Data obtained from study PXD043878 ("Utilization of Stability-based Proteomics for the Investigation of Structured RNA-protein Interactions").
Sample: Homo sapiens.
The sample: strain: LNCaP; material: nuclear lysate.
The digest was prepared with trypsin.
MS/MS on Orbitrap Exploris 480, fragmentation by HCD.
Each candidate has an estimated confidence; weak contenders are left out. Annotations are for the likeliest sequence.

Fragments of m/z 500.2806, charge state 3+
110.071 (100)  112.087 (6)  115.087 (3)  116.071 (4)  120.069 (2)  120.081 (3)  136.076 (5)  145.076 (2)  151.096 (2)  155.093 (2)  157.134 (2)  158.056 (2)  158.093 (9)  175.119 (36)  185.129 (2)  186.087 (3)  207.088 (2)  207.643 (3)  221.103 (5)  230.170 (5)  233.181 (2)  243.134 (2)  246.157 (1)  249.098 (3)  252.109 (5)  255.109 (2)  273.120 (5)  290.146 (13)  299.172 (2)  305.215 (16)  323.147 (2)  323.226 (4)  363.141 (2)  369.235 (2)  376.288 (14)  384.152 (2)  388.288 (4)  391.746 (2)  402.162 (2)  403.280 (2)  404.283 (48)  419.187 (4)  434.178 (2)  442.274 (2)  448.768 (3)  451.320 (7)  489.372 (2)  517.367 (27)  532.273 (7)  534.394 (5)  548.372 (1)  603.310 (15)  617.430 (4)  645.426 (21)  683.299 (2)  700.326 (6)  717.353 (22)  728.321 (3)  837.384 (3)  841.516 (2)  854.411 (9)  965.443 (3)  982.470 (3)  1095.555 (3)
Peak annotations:
110.07 → immonium H
112.09 → immonium R-NH3
157.13 → int AL-CO
158.09 → y1-NH3
175.12 → y1
185.13 → int AL
186.09 → int NA
243.13 → int LE
252.11 → int HN
273.12 → y2-NH3
290.15 → y2
299.17 → int NAL
305.22 → intact tag
323.15 → int HNA
376.29 → a1
391.75 → b4^2
402.16 → y3-NH3
404.28 → b1
419.19 → y3
448.77 → b5^2
489.37 → a2
517.37 → b2
532.27 → y4
603.31 → y5
617.43 → a3
645.43 → b3
700.33 → y6-NH3
717.35 → y6
837.38 → y7-NH3
854.41 → y7
965.44 → y8-NH3
982.47 → y8
1095.56 → y9
First choice: (tmtpro)-VIQHNALEDR, 0.99
Modifications: a TMTpro tag on the N-terminus | Precursor error: -1.6 ppm | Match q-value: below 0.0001 | Source protein: Dynamin-like GTPase OPA1, mitochondrial (OPA1, O60313) | Taxon: Homo sapiens